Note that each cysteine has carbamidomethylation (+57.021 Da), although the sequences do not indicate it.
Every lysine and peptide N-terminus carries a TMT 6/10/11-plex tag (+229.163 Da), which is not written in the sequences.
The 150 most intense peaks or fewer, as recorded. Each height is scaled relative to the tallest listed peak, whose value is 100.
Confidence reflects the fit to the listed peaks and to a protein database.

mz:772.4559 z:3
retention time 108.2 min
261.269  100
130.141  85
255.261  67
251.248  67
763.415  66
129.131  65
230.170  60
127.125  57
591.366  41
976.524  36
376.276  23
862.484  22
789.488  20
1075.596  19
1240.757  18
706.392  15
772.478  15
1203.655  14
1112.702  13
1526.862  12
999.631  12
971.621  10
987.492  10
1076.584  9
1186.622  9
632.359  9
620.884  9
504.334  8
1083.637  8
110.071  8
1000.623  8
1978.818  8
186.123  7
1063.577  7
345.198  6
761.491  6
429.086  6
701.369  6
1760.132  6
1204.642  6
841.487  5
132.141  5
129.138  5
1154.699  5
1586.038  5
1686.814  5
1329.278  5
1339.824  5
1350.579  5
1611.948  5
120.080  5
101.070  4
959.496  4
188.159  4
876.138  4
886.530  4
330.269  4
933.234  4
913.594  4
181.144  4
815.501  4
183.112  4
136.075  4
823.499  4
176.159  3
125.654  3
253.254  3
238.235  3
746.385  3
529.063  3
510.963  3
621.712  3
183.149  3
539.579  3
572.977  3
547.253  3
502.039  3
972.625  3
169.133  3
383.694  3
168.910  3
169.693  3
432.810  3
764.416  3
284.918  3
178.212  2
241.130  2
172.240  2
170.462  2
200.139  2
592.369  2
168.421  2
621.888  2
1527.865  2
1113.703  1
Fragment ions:
| m/z | ion |
|---|---|
| 101.070 | immonium Q |
| 127.125 | reporter |
| 129.131 | reporter |
| 129.138 | reporter |
| 130.141 | reporter |
| 230.170 | intact tag |
| 345.198 | b1 |
| 376.276 | y1 |
| 504.334 | y2 |
| 591.366 | y3 |
| 592.369 | y3 isotope |
| 620.884 | b7^2+ |
| 706.392 | y4 |
| 746.385 | y5-NH3 |
| 761.491 | a3 |
| 763.415 | y5 |
| 764.416 | y5 isotope |
| 789.488 | b3 |
| 862.484 | y6 |
| 886.530 | b4 |
| 959.496 | y7-NH3 |
| 976.524 | y7 |
| 999.631 | b5 |
| 1075.596 | y8 |
| 1112.702 | b6 |
| 1113.703 | b6 isotope |
| 1186.622 | y9-NH3 |
| 1203.655 | y9 |
| 1240.757 | b7 |
| 1339.824 | b8 |
| 1526.862 | y12 |
| 1527.865 | y12 isotope |
Shortlist:
#1 N(deam)SKPIIQVNVGDSQK: 99%
Chemical formula: C93[13C]12H178N23[15N]3O31
Calculated monoisotopic mass: 2314.3465 Da
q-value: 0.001
Observed mass: 2314.346 Da

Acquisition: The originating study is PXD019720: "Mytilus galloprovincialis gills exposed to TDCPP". Organism: Mytilus galloprovincialis. The sample: run type: fraction series; material: gills; mixed conditions: control, solvent control (acetone) and TDCPP 10 µg/L at 7 and 28 days; extract: high pH reversed-phase peptide fraction; fraction: fraction 5. The protease used was trypsin. Measured on LTQ Orbitrap Elite.